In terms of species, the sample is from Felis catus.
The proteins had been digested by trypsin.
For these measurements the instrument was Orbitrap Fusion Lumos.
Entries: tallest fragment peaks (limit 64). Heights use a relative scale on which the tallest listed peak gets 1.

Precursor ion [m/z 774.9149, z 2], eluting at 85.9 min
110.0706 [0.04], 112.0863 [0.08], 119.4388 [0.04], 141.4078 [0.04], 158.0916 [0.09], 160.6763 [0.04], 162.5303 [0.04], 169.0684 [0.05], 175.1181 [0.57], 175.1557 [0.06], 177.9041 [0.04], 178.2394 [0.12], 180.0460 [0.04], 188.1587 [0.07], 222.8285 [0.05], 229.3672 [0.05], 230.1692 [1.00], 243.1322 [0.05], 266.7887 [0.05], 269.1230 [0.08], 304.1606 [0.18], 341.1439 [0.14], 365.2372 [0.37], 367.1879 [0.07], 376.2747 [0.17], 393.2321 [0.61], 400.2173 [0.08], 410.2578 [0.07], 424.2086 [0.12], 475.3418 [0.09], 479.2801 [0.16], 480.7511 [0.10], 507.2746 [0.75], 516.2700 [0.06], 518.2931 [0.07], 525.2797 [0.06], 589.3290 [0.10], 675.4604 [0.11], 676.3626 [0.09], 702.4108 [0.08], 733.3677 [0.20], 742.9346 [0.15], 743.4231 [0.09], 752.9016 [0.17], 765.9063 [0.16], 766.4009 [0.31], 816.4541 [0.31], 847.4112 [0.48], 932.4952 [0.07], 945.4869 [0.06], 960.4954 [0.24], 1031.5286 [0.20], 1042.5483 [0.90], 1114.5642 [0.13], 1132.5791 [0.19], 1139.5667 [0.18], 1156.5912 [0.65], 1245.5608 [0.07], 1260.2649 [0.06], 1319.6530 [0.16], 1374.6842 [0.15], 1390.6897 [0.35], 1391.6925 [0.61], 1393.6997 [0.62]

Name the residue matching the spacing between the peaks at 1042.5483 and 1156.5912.
The interval measures 114.0429 and matches asparagine (N), residue mass 114.0429.

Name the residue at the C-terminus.
R = arginine.

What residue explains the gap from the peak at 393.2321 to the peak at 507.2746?
That is a gap of 114.0425, so it matches asparagine (N) (residue mass 114.0429).

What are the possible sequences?
(tmt)-YNPENLATLER (99%)

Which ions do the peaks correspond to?
175.1181 y1
304.1606 y2
518.2931 y4
589.3290 y5
702.4108 y6
816.4541 y7
1042.5483 y9
1156.5912 y10
393.2321 b1
507.2746 b2
733.3677 b4
847.4112 b5
960.4954 b6
1031.5286 b7
1132.5791 b8
158.0916 y1-NH3
400.2173 y3-NH3
1139.5667 y10-NH3
1114.5642 b8-H2O
365.2372 a1
479.2801 a2
932.4952 a6
765.9063 p-H2O++
766.4009 p-NH3++
243.1322 LE internal
341.1439 NPE internal
112.0863 imm R-NH3
230.1692 whole tag

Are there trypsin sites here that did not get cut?
The peptide contains none.

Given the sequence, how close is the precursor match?
Error in ppm: +0.4 (calculated m/z 774.9146).